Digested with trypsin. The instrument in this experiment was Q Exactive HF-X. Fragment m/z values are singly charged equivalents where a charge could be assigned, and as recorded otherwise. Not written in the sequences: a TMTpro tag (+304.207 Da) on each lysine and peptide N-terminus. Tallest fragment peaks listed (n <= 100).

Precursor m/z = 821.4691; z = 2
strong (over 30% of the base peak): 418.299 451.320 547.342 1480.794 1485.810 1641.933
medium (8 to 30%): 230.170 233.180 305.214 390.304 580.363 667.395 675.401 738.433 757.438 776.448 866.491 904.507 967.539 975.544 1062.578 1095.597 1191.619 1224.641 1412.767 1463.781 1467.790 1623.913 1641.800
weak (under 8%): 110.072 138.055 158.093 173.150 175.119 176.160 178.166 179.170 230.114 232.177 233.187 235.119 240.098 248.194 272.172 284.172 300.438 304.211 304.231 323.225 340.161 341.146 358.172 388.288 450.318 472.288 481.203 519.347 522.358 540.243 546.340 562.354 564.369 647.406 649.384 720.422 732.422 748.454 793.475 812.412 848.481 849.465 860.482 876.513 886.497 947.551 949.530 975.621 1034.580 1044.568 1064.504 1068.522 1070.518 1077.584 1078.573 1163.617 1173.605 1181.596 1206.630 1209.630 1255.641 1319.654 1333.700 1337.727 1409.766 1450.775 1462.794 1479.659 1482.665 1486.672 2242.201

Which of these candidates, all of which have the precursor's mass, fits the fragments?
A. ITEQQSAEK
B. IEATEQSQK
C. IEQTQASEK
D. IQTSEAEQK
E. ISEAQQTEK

Candidate C: IEQTQASEK. The b and y ions that match come to 11 for A, 7 for B, 16 for C, 5 for D and 6 for E.

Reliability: 0.99
Assignments: 1641.93 is prec, 418.30 is b1, 451.32 is y1, 547.34 is b2, 305.21 is whole tag, 667.40 is y3, 904.51 is b5, 738.43 is y4, 675.40 is b3, 390.30 is a1, 975.54 is b6, 967.54 is y6, 1224.64 is y8, 776.45 is b4, 1191.62 is b8, 866.49 is y5, 580.36 is y2, 1095.60 is y7, 1062.58 is b7, 849.47 is y5-17, 647.41 is a3, 1173.61 is b8-18, 1078.57 is y7-17, 848.48 is y5-18, 886.50 is b5-18, 519.35 is a2, 876.51 is a5, 1206.63 is y8-18, 1163.62 is a8, 947.55 is a6, 748.45 is a4, 1044.57 is b7-18, 562.35 is y2-18, 230.11 is int(QT), 720.42 is y4-18, 1034.58 is a7, 358.17 is int(QTQ), 949.53 is y6-18, 340.16 is int(QTQ-18), 649.38 is y3-18, 1077.58 is y7-18